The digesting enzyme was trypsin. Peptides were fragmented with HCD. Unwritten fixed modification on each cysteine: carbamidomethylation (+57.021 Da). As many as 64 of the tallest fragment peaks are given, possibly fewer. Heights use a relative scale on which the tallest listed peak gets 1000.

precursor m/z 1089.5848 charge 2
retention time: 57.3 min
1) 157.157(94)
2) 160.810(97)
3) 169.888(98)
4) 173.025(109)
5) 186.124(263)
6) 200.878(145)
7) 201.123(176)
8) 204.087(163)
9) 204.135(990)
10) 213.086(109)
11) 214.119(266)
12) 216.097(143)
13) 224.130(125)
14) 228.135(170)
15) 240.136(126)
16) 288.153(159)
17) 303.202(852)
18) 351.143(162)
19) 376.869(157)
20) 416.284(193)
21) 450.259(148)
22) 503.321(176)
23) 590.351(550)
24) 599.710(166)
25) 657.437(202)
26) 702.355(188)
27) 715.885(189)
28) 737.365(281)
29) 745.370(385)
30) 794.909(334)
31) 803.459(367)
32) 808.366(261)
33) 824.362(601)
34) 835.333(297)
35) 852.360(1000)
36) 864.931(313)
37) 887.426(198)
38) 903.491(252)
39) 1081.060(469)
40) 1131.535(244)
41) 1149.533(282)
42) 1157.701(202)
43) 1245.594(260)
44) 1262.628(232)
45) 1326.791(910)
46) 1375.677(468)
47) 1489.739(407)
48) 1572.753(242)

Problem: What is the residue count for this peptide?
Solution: 21 residues in total.

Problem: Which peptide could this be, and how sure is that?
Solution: ASVDNNNHPLSIINVSSIVGK
Conf.: 99%

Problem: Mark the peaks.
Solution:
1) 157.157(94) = n/a
2) 160.810(97) = n/a
3) 169.888(98) = n/a
4) 173.025(109) = n/a
5) 186.124(263) = y2-H2O
6) 200.878(145) = n/a
7) 201.123(176) = internal LS
8) 204.087(163) = n/a
9) 204.135(990) = y2
10) 213.086(109) = n/a
11) 214.119(266) = internal NV
12) 216.097(143) = n/a
13) 224.130(125) = n/a
14) 228.135(170) = internal IN
15) 240.136(126) = b3-H2O
16) 288.153(159) = internal SSI
17) 303.202(852) = y3
18) 351.143(162) = n/a
19) 376.869(157) = n/a
20) 416.284(193) = y4
21) 450.259(148) = n/a
22) 503.321(176) = y5
23) 590.351(550) = y6
24) 599.710(166) = n/a
25) 657.437(202) = n/a
26) 702.355(188) = n/a
27) 715.885(189) = n/a
28) 737.365(281) = n/a
29) 745.370(385) = b14++
30) 794.909(334) = b15++
31) 803.459(367) = y8
32) 808.366(261) = n/a
33) 824.362(601) = a8
34) 835.333(297) = b8-NH3
35) 852.360(1000) = b8
36) 864.931(313) = n/a
37) 887.426(198) = n/a
38) 903.491(252) = y17++
39) 1081.060(469) = prec-NH3++
40) 1131.535(244) = b11-H2O
41) 1149.533(282) = b11
42) 1157.701(202) = n/a
43) 1245.594(260) = b12-NH3
44) 1262.628(232) = b12
45) 1326.791(910) = y13
46) 1375.677(468) = b13
47) 1489.739(407) = b14
48) 1572.753(242) = n/a

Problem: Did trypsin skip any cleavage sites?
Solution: None were missed.

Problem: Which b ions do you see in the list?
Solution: b8, b11, b12, b13, b14 and b15.